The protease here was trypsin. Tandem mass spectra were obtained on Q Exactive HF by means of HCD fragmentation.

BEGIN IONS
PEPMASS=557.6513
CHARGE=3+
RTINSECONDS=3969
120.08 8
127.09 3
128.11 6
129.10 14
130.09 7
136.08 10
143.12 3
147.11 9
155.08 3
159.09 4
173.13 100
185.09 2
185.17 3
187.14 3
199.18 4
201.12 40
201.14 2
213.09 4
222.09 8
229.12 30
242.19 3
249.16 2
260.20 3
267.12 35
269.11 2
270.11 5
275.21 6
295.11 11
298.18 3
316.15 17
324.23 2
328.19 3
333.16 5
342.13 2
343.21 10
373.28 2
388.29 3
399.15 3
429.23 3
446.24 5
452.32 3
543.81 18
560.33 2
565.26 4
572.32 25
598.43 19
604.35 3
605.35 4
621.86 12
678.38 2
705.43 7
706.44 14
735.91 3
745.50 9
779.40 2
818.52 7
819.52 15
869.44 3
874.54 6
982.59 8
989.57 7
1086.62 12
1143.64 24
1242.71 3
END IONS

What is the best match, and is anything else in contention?
SIDLVGPDEFPLLKK [firm]

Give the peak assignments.
120.08 -> immonium F, 127.09 -> GP-CO internal, 129.10 -> y1-H2O, 130.09 -> y1-NH3, 147.11 -> y1, 155.08 -> GP internal, 173.13 -> a2, 185.09 -> PD-CO internal, 201.12 -> b2, 213.09 -> PD internal, 229.12 -> ID internal, 242.19 -> LK internal, 270.11 -> GPD internal, 275.21 -> y2, 316.15 -> b3, 324.23 -> PLL internal, 328.19 -> DLV internal, 342.13 -> PDE internal, 388.29 -> y3, 399.15 -> GPDE internal, 429.23 -> b4, 452.32 -> PLLK internal, 543.81 -> y9++, 572.32 -> y10++, 598.43 -> y5, 621.86 -> y11++, 735.91 -> y13++, 745.50 -> y6, 779.40 -> b8-H2O, 874.54 -> y7, 989.57 -> y8, 1086.62 -> y9, 1143.64 -> y10, 1242.71 -> y11

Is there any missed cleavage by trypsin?
The enzyme failed to cut after K14, giving a count of 1.

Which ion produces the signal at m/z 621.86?
m/z 621.86 corresponds to y11++, i.e. the last 11 residues (VGPDEFPLLKK), charge 2+.

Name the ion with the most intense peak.
Peak m/z 173.13 -> a2: the first 2 residues (SI), charge 1+, minus CO.